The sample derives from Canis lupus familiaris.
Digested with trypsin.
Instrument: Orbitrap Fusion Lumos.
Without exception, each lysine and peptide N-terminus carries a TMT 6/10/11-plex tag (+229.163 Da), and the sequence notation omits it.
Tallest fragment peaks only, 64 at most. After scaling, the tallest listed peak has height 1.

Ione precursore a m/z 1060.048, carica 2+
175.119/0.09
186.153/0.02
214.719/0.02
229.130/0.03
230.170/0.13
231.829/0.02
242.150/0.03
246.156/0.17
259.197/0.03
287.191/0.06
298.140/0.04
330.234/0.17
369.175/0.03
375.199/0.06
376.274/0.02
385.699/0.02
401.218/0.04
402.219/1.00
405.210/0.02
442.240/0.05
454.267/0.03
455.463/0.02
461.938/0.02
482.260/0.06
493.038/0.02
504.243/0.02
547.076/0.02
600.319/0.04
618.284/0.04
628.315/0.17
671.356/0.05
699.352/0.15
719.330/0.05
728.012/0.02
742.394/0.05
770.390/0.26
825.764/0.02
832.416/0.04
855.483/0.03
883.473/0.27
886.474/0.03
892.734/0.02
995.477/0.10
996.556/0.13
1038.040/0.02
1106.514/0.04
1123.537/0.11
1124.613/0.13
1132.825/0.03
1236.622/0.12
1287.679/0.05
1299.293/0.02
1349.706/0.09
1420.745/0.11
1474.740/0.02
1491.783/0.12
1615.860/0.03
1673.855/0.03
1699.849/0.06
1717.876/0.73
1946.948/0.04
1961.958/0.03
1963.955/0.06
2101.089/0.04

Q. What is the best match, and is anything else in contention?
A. GDPEAALIQYLTNEEAR
How sure: 99%
Next best: nothing close

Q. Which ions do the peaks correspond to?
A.
y1: 175.119
y2: 246.156
y3: 375.199
y4: 504.243
y5: 618.284
y6: 719.330
y7: 832.416
y8: 995.477
y9: 1123.537
y10: 1236.622
y11: 1349.706
y12: 1420.745
y13: 1491.783
y15: 1717.876
b1: 287.191
b2: 402.219
b4: 628.315
b5: 699.352
b6: 770.390
b7: 883.473
b8: 996.556
b9: 1124.613
b10: 1287.679
b13: 1615.860
y2-NH3: 229.130
y9-NH3: 1106.514
a1: 259.197
a4: 600.319
a5: 671.356
a6: 742.394
a7: 855.483
IQ internal: 242.150
PEA internal: 298.140
PEAA internal: 369.175
PEAAL internal: 482.260
tag ion: 230.170

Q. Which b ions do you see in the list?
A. b1, b2, b4, b5, b6, b7, b8, b9, b10 and b13.

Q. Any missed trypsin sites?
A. Missed sites: 0.